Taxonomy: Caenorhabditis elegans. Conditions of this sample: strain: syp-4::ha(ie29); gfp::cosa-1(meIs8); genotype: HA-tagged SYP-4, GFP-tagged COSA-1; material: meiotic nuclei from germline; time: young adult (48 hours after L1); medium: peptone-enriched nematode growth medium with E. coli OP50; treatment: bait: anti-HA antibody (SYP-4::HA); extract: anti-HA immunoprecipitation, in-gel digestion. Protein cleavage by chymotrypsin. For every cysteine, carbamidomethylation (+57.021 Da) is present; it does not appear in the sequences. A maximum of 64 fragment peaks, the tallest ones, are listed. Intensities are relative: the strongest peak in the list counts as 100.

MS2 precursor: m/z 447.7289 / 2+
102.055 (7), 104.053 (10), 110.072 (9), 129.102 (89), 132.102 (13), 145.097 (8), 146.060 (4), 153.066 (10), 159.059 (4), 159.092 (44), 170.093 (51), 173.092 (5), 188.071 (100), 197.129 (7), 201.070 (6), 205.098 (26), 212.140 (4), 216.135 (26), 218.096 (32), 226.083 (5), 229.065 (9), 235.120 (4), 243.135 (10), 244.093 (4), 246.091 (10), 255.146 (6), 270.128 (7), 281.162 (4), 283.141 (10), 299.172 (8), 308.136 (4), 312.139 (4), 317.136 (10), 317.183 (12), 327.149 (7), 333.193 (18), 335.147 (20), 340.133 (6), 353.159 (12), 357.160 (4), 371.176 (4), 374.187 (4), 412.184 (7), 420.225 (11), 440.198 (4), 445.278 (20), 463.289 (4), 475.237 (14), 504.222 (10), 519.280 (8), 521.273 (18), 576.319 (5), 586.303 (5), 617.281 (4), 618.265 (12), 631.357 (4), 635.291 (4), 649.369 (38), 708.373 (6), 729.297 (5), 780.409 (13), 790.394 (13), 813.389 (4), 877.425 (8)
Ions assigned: 205.098: y1 +W, 333.193: y2 +K, 420.225: y3 +S, 521.273: y4 +T, 649.369: y5 +K, 780.409: y6 +M, 246.091: b2 +NM, 374.187: b3 +K, 475.237: b4 +T, 631.357: y5-H2O, 229.065: b2-NH3, 357.160: b3-NH3, 218.096: a2, 299.172: int KTS-H2O, 317.183: int KTS, 445.278: int KTSK, 104.053: Imm-M, 159.092: Imm-W
ID: NMKTSKW - 99%
Monoisotopic mass: 893.4429 Da
Error: +0.4 ppm
Share of listed intensity explained: 35%
Bond coverage: 6 of 6
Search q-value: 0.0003